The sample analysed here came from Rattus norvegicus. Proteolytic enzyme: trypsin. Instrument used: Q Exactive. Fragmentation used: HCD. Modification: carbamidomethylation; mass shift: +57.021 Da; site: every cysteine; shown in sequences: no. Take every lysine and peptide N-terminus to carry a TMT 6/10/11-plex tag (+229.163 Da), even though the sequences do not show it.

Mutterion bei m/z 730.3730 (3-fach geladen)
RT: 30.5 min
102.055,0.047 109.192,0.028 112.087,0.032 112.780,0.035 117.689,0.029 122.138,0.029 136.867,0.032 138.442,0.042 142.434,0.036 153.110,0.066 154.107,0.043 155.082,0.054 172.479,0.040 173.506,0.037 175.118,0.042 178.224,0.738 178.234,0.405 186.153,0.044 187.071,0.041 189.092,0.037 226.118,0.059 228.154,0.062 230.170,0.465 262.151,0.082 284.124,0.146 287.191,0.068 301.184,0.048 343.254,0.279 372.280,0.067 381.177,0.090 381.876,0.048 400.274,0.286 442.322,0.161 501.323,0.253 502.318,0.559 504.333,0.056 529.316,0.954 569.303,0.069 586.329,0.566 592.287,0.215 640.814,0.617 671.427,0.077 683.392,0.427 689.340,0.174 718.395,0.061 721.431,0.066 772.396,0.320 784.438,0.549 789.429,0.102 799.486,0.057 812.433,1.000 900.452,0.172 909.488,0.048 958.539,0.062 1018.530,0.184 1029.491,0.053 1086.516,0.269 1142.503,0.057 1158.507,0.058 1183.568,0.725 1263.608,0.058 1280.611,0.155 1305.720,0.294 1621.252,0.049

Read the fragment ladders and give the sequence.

The uncharged mass of the precursor at m/z 730.3730 (3+) is 2188.097 Da.

y-ion ladder, read starting at the C-terminus, from H2O plus a proton (19.018):
y1 175.118: +156.100 = R
y2 262.151: +87.033 = S
y? 586.329: +324.178 = a gap of unknown composition
y? 772.396: +186.067 = a gap (could be W, or A + D, or E + G, in either order)
y? 900.452: +128.056 = Q
y? 1029.491: +129.039 = E
y? 1086.516: +57.025 = G
y? 1183.568: +97.052 = P
y? 1280.611: +97.043 = P
Step from the final y ion to the whole peptide (MH+): 908.49 = a gap of unknown composition

b ions: N-terminus first, starting mass one proton (1.007):
b1 287.191: +286.184 = G with the terminal +229.16
b2 400.274: +113.083 = L/I
b3 529.316: +129.042 = E
b5 683.392: +154.076 = a gap (could be G + P, in either order)
b6 812.433: +129.041 = E
b7 909.488: +97.055 = P

Putting the steps together: GLE{154.076}EPPPGEQ{186.067}{324.178}SR. This is not a full sequence. L stands for leucine or isoleucine, which have the same mass.

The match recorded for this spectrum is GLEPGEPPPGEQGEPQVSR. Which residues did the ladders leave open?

154.076 Da is PG, whose residues add up to 154.074.
186.067 Da is GE, whose residues add up to 186.064.
324.178 Da is PQV, whose residues add up to 324.180.
The peptide's calculated mass is 2188.096 Da.

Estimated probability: 99%
Explained peaks: {"102.055": "immonium E", "112.087": "immonium R-NH3", "155.082": "PG internal", "175.118": "y1", "187.071": "GE internal", "226.118": "PQ internal", "230.170": "tag ion", "262.151": "y2", "284.124": "EPG internal", "287.191": "b1", "372.280": "a2", "381.177": "PGEP internal", "400.274": "b2", "501.323": "a3", "529.316": "b3", "569.303": "y5-NH3", "586.329": "y5", "592.287": "y11++", "640.814": "y12++", "683.392": "b5", "689.340": "y13++", "772.396": "y7", "784.438": "a6", "812.433": "b6", "900.452": "y8", "909.488": "b7", "1029.491": "y9", "1086.516": "y10", "1183.568": "y11", "1280.611": "y12"}